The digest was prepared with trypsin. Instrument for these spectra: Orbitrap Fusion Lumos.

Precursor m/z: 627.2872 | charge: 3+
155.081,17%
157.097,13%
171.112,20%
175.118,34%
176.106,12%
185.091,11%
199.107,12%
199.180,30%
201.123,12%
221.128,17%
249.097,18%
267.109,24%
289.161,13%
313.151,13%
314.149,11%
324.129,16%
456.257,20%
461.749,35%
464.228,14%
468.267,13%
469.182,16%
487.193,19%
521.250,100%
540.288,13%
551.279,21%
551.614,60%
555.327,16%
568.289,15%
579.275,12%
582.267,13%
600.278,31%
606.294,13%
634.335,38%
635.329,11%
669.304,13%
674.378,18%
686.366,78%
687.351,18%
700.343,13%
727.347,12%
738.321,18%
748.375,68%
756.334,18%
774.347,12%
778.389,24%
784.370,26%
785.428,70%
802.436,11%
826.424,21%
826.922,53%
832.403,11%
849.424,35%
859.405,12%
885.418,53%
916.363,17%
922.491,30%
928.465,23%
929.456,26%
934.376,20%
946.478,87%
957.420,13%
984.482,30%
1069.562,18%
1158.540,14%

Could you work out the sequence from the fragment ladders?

Precursor (3+) at m/z 627.2872: neutral mass 1878.840 Da.

y ladder, starting at 19.018 for water plus a proton, read from the C-terminus:
y1 175.118: +156.100 = R
y? 464.228: +289.110 = residues left unassigned
y? 521.250: +57.022 = G
y? 634.335: +113.085 = L/I
y? 748.375: +114.040 = N
y? 849.424: +101.049 = T
y? 946.478: +97.054 = P
Interval from the last y ion to the full peptide (MH+): 933.37 = residues left unassigned

From a start of one proton (1.007), the b ions read from the N-terminal end:
b2 267.109: +266.102 = possibly E + H
b3 324.129: +57.020 = G
b4 487.193: +163.064 = Y
b5 600.278: +113.085 = L/I
b7 774.347: +174.069 = a gap consistent with S + S
b8 934.376: +160.029 = C(+57.02)

These singly charged ions give only part of the sequence: [gap 266.102]GYL[gap 174.069]C[+57.0215]PTNLG[gap 289.110]R. L stands for leucine or isoleucine, which have the same mass.

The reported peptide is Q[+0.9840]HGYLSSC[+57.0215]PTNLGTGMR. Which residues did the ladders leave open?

266.102 Da is Q[+0.9840]H, whose residues add up to 266.102.
174.069 Da is SS, whose residues add up to 174.064.
289.110 Da is TGM, whose residues add up to 289.110.
Total: 1878.835 Da calculated, 1878.840 Da from the precursor.

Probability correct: 99%
Annotated peaks: 175.118 [y1] | 464.228 [y4] | 521.250 [y5] | 634.335 [y6] | 748.375 [y7] | 849.424 [y8] | 946.478 [y9] | 267.109 [b2] | 324.129 [b3] | 487.193 [b4] | 600.278 [b5] | 774.347 [b7] | 934.376 [b8] | 832.403 [y8-NH3] | 928.465 [y9-H2O] | 929.456 [y9-NH3] | 249.097 [b2-H2O] | 469.182 [b4-H2O] | 582.267 [b5-H2O] | 669.304 [b6-H2O] | 756.334 [b7-H2O] | 916.363 [b8-H2O] | 171.112 [internal-LG] | 199.107 [internal-PT] | 201.123 [internal-LS] | 313.151 [internal-PTN]